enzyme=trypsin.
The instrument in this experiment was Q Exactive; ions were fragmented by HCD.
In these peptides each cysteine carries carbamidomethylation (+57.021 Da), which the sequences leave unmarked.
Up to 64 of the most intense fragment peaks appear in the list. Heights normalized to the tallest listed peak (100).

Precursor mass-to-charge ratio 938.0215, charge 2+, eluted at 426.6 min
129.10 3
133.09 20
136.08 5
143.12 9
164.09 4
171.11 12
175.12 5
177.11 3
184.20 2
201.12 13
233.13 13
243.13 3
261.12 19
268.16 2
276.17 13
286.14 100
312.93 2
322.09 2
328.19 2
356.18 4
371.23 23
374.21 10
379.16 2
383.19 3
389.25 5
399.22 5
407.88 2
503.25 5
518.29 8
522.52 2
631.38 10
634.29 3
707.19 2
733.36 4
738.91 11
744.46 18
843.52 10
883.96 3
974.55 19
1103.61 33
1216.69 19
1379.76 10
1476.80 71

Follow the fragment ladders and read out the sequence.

The 2+ precursor at m/z 938.0215 corresponds to a neutral mass of 1874.028 Da.

y ladder, read from the C-terminal end, beginning with water plus a proton (19.018):
y1 175.12: +156.10 = R
y3 389.25: +214.13 = possibly L/I + T
y4 518.29: +129.04 = E
y5 631.38: +113.09 = L/I
y6 744.46: +113.08 = L/I
y7 843.52: +99.06 = V
y8 974.55: +131.03 = M
y9 1103.61: +129.06 = E
y10 1216.69: +113.08 = L/I
y11 1379.76: +163.07 = Y
y12 1476.80: +97.04 = P
Difference between MH+ and the last y ion: 398.24 = an unassigned stretch

In the b series, reading runs from the N-terminus and begins at a proton (1.007):
b2 171.11: +170.10 = possibly A + V, or G + L/I
b3 286.14: +115.03 = D
b4 399.22: +113.08 = L/I

Reading, N- to C-terminus: <170.10>DLPYLEMVLLE<214.13>R (unresolved stretches are given as masses). L is written for L/I.

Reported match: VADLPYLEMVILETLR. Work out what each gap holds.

Gap 170.10 -> VA (170.106)
Gap 214.13 -> TL (214.132)
Its calculated mass is 1874.022 Da, and the precursor gives 1874.028.

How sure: secure, 99%
Fragment matches:
ion	m/z
immonium Y	136.08
a2	143.12
b2	171.11
y1	175.12
int PY-CO	233.13
int LE	243.13
int PY	261.12
b3	286.14
a4	371.23
int LPY	374.21
y3	389.25
b4	399.22
int PYLE	503.25
y4	518.29
y5	631.38
int PYLEM	634.29
int PYLEMV	733.36
y12(2+)	738.91
y6	744.46
y7	843.52
y8	974.55
y9	1103.61
y10	1216.69
y11	1379.76
y12	1476.80